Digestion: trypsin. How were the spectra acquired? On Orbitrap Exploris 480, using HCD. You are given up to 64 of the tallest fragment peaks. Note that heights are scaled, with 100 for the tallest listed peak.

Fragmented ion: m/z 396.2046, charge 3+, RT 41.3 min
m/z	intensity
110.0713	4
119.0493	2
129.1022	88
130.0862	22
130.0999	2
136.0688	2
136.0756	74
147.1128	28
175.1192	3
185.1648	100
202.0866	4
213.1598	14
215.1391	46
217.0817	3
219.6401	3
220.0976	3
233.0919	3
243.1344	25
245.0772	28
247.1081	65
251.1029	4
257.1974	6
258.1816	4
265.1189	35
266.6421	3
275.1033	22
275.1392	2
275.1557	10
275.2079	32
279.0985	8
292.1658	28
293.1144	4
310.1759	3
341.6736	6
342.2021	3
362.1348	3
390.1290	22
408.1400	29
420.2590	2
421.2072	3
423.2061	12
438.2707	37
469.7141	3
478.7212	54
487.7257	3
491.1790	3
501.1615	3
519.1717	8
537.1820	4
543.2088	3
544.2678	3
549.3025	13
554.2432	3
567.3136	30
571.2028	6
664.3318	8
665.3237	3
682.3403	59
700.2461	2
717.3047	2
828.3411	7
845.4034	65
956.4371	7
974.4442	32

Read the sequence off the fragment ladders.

With a charge of 3+, the precursor at m/z 396.2046 amounts to 1185.592 Da as a neutral molecule.

y series from the C-terminal end, starting value H2O + H+ (19.018):
y1 147.1128: +128.0950 = K
y2 275.2079: +128.0951 = K
y3 438.2707: +163.0628 = Y
y4 567.3136: +129.0429 = E
y5 682.3403: +115.0267 = D
y6 845.4034: +163.0631 = Y
y7 974.4442: +129.0408 = E
Delta (MH+ - last y): 212.16 = a gap that may be L/I + V (this step gives no order)

The b ladder begins at 1.007 (a proton) and is read from the N-terminus:
b2 213.1598: +212.1525 = a gap that may be L/I + V (this step gives no order)
b3 342.2021: +129.0423 = E

Together the steps give [212.1525]EYDEYKK, with each open stretch written as its mass.

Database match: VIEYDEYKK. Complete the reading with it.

The gap of 212.1525 is VI, calculated 212.152.
The whole peptide comes to 1185.592 Da, against 1185.592 measured.

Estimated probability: 99%
Fragment matches:
185.1648  a2
129.1022  y1-H2O
136.0756  Y immonium
845.4034  y6
682.3403  y5
478.7212  y7-H2O^2
215.1391  IE-CO internal
438.2707  y3
265.1189  EY-CO internal
275.2079  y2
974.4442  y7
567.3136  y4
408.1400  EYD internal
147.1128  y1
245.0772  DE internal
292.1658  YK internal
243.1344  IE internal
130.0862  y1-NH3
390.1290  EYD-H2O internal
275.1033  EY-H2O internal
213.1598  b2
549.3025  y4-H2O
423.2061  y6^2
275.1557  y4-H2O^2
279.0985  YD internal
664.3318  y5-H2O
956.4371  y7-H2O
571.2028  YDEY internal
341.6736  y5^2
257.1974  y2-H2O
251.1029  YD-CO internal
293.1144  EY internal
258.1816  y2-NH3
537.1820  EYDE internal
217.0817  DE-CO internal
487.7257  y7^2
219.6401  y3^2
421.2072  EYK internal
342.2021  b3
544.2678  y8^2
420.2590  y3-H2O